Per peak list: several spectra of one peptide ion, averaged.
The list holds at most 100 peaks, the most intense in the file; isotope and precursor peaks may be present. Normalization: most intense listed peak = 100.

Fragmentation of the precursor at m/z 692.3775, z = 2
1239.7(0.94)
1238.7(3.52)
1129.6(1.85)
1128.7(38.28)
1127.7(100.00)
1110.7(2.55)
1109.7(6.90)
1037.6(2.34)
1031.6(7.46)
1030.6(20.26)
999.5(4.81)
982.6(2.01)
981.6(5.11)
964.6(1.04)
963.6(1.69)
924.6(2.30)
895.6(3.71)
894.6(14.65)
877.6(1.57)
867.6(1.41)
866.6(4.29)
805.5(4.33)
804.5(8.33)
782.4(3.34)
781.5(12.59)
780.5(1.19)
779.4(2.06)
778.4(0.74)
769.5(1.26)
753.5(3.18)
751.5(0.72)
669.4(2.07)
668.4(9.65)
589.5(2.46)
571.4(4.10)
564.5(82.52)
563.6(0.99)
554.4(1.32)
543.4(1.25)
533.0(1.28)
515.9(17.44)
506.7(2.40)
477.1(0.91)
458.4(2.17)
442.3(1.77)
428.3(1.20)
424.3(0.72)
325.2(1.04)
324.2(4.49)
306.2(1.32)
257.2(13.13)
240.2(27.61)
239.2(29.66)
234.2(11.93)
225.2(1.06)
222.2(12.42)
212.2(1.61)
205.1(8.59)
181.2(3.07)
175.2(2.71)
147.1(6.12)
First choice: KQPPESQELLSK - 0.99
PTMs: none | Chemical formula: C60H102N16O21 | Calculated mass: 1382.7405 Da | Cleavages seen: 8 of 11
Peak assignments: 1127.7 (y10), 564.5 (y10++), 1128.7 (y10 isotope), 239.2 (b2-H2O), 1030.6 (y9), 515.9 (y9++), 257.2 (b2), 234.2 (y2), 804.5 (y7), 1031.6 (y9 isotope), 1109.7 (y10-H2O), 147.1 (y1), 805.5 (y7 isotope), 571.4 (y5-H2O), 1238.7 (y11-NH3), 589.5 (y5), 1037.6 (b9), 924.6 (b8), 458.4 (y8-H2O++), 1239.7 (y11-NH3 isotope)

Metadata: The analysed material came from Zea mays. Peptides were fragmented with HCD. Low-resolution MS/MS; allow 0.5 m/z on fragment masses.